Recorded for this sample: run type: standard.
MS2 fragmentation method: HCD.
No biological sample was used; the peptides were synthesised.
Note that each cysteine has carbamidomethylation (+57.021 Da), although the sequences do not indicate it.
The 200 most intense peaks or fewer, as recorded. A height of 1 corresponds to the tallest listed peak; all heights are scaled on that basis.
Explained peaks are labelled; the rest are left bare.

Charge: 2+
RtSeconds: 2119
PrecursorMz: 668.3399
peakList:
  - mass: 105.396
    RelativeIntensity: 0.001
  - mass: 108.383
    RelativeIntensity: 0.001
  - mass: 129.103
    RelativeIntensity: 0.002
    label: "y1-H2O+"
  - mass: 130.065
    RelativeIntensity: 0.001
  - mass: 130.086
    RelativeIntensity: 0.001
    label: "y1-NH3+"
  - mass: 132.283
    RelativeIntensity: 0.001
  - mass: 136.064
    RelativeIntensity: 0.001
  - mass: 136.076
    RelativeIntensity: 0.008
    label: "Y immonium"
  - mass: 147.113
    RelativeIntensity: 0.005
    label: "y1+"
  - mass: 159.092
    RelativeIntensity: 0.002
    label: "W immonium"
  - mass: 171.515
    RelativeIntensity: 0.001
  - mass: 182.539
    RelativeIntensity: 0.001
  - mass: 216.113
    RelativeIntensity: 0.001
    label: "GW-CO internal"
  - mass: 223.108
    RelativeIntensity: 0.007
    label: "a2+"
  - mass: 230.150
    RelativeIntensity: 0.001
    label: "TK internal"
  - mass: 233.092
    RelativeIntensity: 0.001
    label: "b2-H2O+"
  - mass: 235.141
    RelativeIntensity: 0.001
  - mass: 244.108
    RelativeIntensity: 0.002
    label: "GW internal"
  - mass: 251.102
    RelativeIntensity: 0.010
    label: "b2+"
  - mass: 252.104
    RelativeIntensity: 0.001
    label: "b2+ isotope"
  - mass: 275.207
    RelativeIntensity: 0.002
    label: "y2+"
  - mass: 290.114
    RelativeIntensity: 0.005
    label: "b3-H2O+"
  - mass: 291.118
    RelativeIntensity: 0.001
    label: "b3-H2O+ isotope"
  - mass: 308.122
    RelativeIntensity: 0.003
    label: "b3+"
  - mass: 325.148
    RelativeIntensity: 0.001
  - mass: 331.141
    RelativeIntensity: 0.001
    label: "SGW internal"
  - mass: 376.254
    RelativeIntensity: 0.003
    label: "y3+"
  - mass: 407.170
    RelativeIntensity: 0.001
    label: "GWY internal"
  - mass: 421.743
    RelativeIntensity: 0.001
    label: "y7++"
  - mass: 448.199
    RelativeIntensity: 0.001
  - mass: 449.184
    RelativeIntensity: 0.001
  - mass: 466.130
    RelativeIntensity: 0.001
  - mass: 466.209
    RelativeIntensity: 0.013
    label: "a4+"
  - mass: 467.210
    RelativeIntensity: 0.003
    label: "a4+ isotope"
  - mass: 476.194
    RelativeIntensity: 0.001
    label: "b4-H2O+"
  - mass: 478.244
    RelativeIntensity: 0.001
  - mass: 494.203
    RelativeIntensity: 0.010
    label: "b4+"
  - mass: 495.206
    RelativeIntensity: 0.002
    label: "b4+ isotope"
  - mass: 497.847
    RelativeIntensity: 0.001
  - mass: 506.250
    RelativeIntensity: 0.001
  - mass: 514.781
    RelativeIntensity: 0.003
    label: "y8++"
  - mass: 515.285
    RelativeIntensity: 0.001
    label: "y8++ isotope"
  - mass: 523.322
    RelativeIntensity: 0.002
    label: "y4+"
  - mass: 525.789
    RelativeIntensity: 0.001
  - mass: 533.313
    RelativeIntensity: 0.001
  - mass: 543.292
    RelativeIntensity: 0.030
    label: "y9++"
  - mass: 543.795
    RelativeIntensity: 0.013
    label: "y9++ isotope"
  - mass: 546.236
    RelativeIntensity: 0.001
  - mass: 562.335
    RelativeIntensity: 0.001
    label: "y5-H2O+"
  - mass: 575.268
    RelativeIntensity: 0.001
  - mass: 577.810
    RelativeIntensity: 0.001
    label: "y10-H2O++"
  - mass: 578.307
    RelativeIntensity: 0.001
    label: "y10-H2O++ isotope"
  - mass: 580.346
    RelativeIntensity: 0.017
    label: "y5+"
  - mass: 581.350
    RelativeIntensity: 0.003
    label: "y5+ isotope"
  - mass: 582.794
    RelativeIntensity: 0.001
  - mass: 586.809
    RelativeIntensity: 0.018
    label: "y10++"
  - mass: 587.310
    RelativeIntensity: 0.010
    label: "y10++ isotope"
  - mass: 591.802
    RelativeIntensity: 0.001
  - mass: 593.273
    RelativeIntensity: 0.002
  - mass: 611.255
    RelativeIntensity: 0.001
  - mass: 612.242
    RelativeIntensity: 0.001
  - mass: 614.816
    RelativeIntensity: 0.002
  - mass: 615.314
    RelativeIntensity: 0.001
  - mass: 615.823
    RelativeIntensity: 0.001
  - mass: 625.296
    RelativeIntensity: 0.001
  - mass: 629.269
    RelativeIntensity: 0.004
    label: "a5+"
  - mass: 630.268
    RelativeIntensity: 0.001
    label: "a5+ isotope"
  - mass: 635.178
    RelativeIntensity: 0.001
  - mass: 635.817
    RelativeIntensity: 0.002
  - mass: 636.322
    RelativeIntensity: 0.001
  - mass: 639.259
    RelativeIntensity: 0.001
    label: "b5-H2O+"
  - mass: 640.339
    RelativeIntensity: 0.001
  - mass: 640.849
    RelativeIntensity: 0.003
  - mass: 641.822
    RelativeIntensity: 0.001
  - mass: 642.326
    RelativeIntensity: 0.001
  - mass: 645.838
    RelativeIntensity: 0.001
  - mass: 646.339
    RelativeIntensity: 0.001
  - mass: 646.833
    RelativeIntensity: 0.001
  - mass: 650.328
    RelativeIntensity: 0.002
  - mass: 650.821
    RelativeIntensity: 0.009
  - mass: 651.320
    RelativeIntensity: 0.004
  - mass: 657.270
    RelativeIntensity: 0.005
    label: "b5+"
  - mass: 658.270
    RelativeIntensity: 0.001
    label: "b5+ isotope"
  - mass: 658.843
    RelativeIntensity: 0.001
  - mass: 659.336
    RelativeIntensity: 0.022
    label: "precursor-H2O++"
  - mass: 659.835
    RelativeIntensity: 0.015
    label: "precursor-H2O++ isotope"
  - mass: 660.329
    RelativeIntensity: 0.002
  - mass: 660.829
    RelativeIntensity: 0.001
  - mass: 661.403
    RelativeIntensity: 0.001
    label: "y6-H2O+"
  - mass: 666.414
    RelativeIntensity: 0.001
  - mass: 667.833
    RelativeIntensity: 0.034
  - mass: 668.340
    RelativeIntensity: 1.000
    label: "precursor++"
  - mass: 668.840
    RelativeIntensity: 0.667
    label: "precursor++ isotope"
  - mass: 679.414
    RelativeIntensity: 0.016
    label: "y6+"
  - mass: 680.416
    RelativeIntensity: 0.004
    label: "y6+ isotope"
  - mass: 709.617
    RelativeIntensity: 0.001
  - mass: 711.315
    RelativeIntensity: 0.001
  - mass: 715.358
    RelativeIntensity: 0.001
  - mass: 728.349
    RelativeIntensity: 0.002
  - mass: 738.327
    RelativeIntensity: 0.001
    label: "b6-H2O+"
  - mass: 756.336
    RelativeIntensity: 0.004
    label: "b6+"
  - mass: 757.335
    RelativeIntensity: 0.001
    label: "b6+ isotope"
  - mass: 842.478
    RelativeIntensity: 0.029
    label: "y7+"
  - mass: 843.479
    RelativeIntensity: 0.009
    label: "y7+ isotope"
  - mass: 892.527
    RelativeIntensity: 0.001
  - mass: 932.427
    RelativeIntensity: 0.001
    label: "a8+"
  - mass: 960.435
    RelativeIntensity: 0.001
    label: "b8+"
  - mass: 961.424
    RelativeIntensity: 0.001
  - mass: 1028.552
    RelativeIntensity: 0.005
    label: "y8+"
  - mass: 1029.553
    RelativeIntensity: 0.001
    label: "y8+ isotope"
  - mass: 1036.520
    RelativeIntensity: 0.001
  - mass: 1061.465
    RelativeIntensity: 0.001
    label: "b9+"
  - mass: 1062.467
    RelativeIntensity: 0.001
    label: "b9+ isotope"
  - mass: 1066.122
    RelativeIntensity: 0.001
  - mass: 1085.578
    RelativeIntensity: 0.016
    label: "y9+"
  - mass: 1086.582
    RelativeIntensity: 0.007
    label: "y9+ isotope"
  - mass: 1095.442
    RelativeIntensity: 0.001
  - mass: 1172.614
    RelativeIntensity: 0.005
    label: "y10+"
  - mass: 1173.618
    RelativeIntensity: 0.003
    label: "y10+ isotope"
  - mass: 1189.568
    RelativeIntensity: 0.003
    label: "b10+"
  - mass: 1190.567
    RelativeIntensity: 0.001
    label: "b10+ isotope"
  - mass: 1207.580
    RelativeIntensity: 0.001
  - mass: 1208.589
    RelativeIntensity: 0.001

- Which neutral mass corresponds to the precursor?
  1334.665 Da, found by subtracting 1.00728 from the m/z and multiplying the difference by 2.

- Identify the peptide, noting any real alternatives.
  YSGWYVGFTKK 99%

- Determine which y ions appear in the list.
  y1, y2, y3, y4, y5, y6, y7, y8, y9 and y10.

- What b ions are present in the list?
  b2, b3, b4, b5, b6, b8, b9 and b10.

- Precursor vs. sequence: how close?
  Taking 668.3402 as the calculated m/z, the error equals -0.5 ppm.